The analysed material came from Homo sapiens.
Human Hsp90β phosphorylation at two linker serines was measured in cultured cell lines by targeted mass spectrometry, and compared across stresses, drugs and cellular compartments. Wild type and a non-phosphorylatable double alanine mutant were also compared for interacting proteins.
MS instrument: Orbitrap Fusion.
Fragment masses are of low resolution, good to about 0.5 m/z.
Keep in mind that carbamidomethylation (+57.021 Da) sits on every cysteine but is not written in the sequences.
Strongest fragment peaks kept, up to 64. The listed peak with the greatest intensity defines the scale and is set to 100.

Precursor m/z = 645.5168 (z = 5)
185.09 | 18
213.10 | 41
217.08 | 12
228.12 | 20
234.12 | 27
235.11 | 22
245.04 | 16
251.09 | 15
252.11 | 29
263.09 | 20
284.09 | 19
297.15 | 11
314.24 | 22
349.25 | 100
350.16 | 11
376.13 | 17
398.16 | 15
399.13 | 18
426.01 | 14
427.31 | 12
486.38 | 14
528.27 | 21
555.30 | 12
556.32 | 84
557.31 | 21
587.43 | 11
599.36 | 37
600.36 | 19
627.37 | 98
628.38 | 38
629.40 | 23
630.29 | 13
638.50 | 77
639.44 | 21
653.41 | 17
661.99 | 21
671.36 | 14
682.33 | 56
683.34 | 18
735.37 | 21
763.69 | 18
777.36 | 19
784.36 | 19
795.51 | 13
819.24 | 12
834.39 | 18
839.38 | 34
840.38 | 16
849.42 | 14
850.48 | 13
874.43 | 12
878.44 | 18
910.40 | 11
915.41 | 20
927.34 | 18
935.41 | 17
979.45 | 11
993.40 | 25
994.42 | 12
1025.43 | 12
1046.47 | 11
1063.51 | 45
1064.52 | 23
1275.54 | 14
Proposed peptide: FR[Label:13C(6)15N(4)]LEAPDADELPK[Label:13C(6)15N(2)]GEFDPGQDTYQHPPK[Label:13C(6)15N(2)]
Certainty: firm, 99%
Competing matches: -
Modified residues: a heavy SILAC label on R2, a heavy SILAC label on K13 and a heavy SILAC label on K28 | Intensity explained: 48% | Bonds covered: 15 of 27 | Protein match: Aconitate hydratase, mitochondrial (ACO2, Q99798) | Residues: 522-549 | Taxon: Homo sapiens | Measured neutral mass: 3222.548 Da | Stretches of unproven order: F1-R2, P6-D7, E10-L11, P12-D17, P18-Q20, Y23-Q24, P27-K28
Assigned peaks:
ion	m/z
y_3	349.25
b_5	627.37
b_4	556.32
y_11++	638.50
b_5 iso1	628.38
a_5	599.36
b_7	839.38
y_2	252.11
y_8	993.40
b_2	314.24
b_4 iso1	557.31
y_6	777.36
y_7	878.44
b_7 iso1	840.38
y_11	1275.54
y_4	486.38
y_8 iso1	994.42
b_9	1025.43
b_3	427.31
b_8	910.40
y_3 iso1	350.16
y_17++	979.45
b_2-NH3	297.15